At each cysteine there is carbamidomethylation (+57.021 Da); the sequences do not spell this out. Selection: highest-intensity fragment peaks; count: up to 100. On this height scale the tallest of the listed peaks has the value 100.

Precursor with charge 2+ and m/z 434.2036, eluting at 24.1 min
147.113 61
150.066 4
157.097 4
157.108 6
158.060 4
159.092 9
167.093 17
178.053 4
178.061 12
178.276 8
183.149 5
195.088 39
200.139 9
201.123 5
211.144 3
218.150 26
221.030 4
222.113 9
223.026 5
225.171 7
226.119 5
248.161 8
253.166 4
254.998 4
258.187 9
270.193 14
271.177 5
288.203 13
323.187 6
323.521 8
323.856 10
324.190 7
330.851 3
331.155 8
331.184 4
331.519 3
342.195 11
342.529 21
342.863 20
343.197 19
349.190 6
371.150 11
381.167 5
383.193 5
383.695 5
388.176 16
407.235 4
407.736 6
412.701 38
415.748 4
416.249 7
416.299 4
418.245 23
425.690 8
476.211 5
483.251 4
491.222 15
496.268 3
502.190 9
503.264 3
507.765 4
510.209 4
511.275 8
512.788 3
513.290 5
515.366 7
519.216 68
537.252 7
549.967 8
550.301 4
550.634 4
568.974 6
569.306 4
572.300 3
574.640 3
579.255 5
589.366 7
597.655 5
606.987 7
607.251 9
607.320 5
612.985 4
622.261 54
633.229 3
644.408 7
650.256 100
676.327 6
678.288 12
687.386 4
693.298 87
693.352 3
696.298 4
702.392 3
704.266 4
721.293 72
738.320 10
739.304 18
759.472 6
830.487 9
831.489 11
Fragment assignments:
- 147.113: y(1)
- 218.150: y(2)
- 349.190: y(3)
- 537.252: y(5)
- 693.352: y(6)
- 331.155: b(2)
- 388.176: b(3)
- 519.216: b(4)
- 650.256: b(5)
- 721.293: b(6)
- 200.139: y(2)-H2O
- 201.123: y(2)-NH3
- 676.327: y(6)-NH3
- 371.150: b(3)-NH3
- 502.190: b(4)-NH3
- 633.229: b(5)-NH3
- 704.266: b(6)-NH3
- 491.222: a(4)
- 622.261: a(5)
- 693.298: a(6)
- 425.690: prec-NH3++
- 476.211: RGMM internal
Call: (carb)-MRGMMAK
Chance of being right: 90%
Molecular formula: C33H62N12O9S3; Monoisotopic mass: 866.3925 Da; Precursor error: +0.2 ppm; Matched intensity: 49%; Protein match: Hyaluronan mediated motility receptor (HMMR, O75330)

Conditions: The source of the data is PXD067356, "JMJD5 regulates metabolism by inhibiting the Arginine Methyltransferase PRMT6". The study covers Homo sapiens and Mus musculus. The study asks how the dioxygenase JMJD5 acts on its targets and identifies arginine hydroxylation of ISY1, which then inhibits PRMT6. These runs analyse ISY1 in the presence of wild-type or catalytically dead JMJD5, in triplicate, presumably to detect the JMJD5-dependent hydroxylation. Conditions of this sample: genotype: JMJD5 catalytically dead mutant. The peptides come from proteins digested with trypsin. Run on Orbitrap Fusion Lumos, fragmented with HCD.